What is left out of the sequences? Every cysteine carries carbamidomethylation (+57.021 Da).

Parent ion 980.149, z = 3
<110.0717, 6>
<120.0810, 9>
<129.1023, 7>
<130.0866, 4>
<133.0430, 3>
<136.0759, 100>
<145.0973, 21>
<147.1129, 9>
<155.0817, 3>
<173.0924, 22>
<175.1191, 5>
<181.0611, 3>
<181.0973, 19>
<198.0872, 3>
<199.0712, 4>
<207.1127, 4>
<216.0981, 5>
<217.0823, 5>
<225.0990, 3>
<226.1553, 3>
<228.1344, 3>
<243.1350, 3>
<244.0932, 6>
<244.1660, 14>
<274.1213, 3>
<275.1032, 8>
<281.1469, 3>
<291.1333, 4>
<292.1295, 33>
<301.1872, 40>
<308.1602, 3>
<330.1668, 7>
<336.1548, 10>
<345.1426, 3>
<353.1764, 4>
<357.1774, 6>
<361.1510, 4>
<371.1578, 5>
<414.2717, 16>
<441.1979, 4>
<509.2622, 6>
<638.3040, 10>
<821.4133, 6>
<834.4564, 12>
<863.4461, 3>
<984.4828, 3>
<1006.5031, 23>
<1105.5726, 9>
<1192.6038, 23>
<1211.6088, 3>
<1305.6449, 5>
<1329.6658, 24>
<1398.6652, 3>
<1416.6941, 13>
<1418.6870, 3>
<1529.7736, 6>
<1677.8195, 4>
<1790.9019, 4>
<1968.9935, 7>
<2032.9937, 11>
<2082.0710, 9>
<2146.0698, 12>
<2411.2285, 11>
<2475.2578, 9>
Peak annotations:
| m/z | ion |
|---|---|
| 136.0759 | immonium Y |
| 301.1872 | y3 |
| 292.1295 | int(YQ) |
| 1329.6658 | y12 |
| 1006.5031 | y9 |
| 1192.6038 | y11 |
| 173.0924 | b2 |
| 145.0973 | a2 |
| 414.2717 | y4 |
| 244.1660 | y2 |
| 1416.6941 | y13 |
| 834.4564 | y7 |
| 2146.0698 | y19 |
| 2411.2285 | y22-64 |
| 2032.9937 | y18 |
| 336.1548 | b3 |
| 1105.5726 | y10 |
| 2082.0710 | y19-64 |
| 147.1129 | y1 |
| 120.0810 | immonium F |
| 1968.9935 | y18-64 |
| 330.1668 | int(SEL) |
| 129.1023 | y1-18 |
| 357.1774 | int(LNE) |
| 244.0932 | int(NE) |
| 110.0717 | immonium H |
| 1529.7736 | y14 |
| 216.0981 | int(QS) |
| 217.0823 | int(SE) |
| 130.0866 | y1-17 |
| 199.0712 | int(SE-18) |
| 228.1344 | int(LN) |
| 274.1213 | int(CI) |
| 133.0430 | immonium C(cam) |
| 198.0872 | int(QS-18) |
| 155.0817 | b2-18 |
| 345.1426 | int(QSE) |
| 308.1602 | a3 |
| 225.0990 | int(SH) |
| 226.1553 | y2-18 |
| 243.1350 | int(EL) |
Ranked matches:
  TAYQSELLNELM(+15.99)LSHSVGDFCIIGPK | 99%
Mods: oxidation on M12; Theoretical neutral mass: 2937.4252 Da; Share of listed intensity explained: 81%; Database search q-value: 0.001; Residues whose order the peaks leave open: T1-A2, Q4-L7, N9-M12, G18-D19, F20-I22

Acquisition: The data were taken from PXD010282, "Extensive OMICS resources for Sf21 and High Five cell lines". The study's record names Spodoptera frugiperda and Trichoplusia ni. Recorded for this sample: strain: Sf21; material: cells; extract: tryptic peptides, high pH reversed-phase prefractionated; method: MaxQuant Andromeda peak list, HCD FTMS. Digest: trypsin. Multiply charged fragments may be listed at their singly charged m/z, since the data were charge-deconvoluted.